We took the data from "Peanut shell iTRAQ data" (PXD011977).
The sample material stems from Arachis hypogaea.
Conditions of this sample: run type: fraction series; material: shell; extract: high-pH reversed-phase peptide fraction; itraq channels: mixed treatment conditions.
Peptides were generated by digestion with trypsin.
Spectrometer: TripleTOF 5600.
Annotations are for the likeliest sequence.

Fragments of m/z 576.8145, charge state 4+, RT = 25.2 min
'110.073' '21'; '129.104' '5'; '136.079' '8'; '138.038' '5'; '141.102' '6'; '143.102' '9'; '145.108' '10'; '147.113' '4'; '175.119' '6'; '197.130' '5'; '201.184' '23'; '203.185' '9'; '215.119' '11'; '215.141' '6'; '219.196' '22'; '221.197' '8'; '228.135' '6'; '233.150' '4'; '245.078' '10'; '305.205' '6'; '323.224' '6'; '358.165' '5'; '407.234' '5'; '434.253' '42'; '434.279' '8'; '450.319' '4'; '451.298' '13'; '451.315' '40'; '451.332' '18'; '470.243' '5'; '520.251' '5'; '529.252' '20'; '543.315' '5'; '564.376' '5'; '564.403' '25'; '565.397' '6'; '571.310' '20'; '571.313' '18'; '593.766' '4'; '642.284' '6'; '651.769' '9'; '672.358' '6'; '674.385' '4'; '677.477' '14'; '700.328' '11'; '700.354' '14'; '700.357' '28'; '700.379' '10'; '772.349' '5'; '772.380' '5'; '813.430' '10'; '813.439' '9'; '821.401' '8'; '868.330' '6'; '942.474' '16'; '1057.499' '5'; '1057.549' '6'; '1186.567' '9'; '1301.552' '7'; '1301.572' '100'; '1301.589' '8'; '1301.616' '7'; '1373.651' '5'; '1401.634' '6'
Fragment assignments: y1 (451.315) | y2 (564.403) | y3 (677.477) | b1 (434.253) | b2 (571.313) | b3 (700.357) | b4 (813.439) | b5 (942.474) | b6 (1057.499) | b6++ (529.252) | b7 (1186.567) | b7++ (593.766) | b8 (1301.572) | b6-H2O++ (520.251) | b8-H2O++ (642.284) | a2 (543.315) | a3 (672.358) | int. VQ (228.135) | immonium H (110.073)
Call: (+304.21)-EHELEDEDVVQIIK(+304.21) (confidence 99%)
Modified residues: an iTRAQ 8-plex tag on the N-terminus and an iTRAQ 8-plex tag on K14
Backbone bonds with an ion: 11 of 13
Observed mass: 2303.229 Da